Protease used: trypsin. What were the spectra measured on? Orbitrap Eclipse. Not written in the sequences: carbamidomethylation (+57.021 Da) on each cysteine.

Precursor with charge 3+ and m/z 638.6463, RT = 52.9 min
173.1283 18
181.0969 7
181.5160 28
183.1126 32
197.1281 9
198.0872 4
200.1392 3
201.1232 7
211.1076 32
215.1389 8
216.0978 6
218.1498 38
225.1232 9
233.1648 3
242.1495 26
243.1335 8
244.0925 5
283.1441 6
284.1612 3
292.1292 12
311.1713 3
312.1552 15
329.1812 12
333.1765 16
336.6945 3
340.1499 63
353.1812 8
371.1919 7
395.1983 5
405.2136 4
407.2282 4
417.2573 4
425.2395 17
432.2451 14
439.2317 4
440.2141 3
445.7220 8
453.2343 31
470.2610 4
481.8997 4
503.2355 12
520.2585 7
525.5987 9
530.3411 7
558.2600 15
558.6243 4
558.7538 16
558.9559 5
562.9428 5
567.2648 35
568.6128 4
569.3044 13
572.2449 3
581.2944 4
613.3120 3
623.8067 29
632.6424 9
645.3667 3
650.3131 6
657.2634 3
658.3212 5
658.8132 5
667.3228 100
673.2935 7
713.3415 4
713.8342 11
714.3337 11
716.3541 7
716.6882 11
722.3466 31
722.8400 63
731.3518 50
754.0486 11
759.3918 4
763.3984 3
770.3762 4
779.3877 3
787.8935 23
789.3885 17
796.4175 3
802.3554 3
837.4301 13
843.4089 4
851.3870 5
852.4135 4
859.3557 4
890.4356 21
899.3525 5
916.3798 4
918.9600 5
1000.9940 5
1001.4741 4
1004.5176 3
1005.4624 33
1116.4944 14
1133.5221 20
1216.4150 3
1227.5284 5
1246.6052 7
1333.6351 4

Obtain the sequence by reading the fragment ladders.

The 3+ precursor ion, m/z 638.6463, has neutral mass 1912.917 Da.

With water plus a proton (19.018) as the starting point, the y ladder from the C-terminus reads:
y2 218.1498: +199.1320 = possibly A + K
y3 333.1765: +115.0267 = D
y4 432.2451: +99.0686 = V
y5 569.3044: +137.0593 = H
y7 789.3885: +220.0841 = possibly G + Y
y8 890.4356: +101.0471 = T
y9 1005.4624: +115.0268 = D
y10 1133.5221: +128.0597 = Q
y11 1246.6052: +113.0831 = L/I
y12 1333.6351: +87.0299 = S
Gap from the last y ion to MH+: 580.29 = an unresolved gap

Stepping through the b ions from the N-terminus, beginning from a proton (1.007):
b? 211.1076: +210.1003 = an unresolved gap
b? 340.1499: +129.0423 = E
b? 453.2343: +113.0844 = L/I
b? 581.2944: +128.0601 = Q

These singly charged ions give only part of the sequence: {210.1003}ELQSLQDT{220.0841}HVD{199.1320}. L is written for L/I.

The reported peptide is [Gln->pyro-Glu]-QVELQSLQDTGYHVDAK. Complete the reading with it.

Gap 210.1003 -> [Gln->pyro-Glu]-QV (210.100)
Gap 220.0841 -> GY (220.085)
Gap 199.1320 -> AK (199.132)
The peptide's calculated mass is 1912.917 Da.

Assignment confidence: very high
Marked peaks: y(2) +AK (218.15), y(3) +D (333.18), y(4) +V (432.25), y(5) +H (569.30), y(7) +GY (789.39), y(7)++ (395.20), y(8) +T (890.44), y(8)++ (445.72), y(9) +D (1005.46), y(9)++ (503.24), y(10) +Q (1133.52), y(10)++ (567.26), y(11) +L (1246.61), y(11)++ (623.81), y(12) +S (1333.64), y(12)++ (667.32), y(13)++ +Q (731.35), y(14)++ +L (787.89), y(14)+++ (525.60), y(15)++ +E (852.41), y(15)+++ (568.61), b(2) +[Gln->pyro-Glu]-QV (211.11), b(3) +E (340.15), b(4) +L (453.23), b(5) +Q (581.29), y(2)-H2O (200.14), y(2)-NH3 (201.12), y(10)-NH3 (1116.49), y(10)-H2O++ (558.26), y(10)-NH3++ (558.75), y(12)-H2O++ (658.32), y(12)-NH3++ (658.81), y(13)-H2O++ (722.35), y(13)-NH3++ (722.84), y(14)-NH3++ (779.39), y(15)-H2O++ (843.41), b(6)-H2O (650.31), b(7)-H2O (763.40), a(2) (183.11), a(3) (312.16), a(4) (425.24), prec-H2O+++ (632.64), internal QS-H2O (198.09), internal EL-CO (215.14), internal QS (216.10), internal EL-H2O (225.12), internal LQ (242.15), internal EL (243.13), internal QD (244.09), internal LQS-H2O (311.17), internal LQS (329.18), internal ELQ-H2O (353.18), internal ELQ (371.19), internal VELQ (470.26)
Probably co-isolated: YQLFYYPESKEVEMVDIKNR (4+, m/z 638.57): b(2) (292.13), b(3) (405.21), y(3) (417.26), y(4) (530.34), y(5) (645.37), y(8) (1004.52)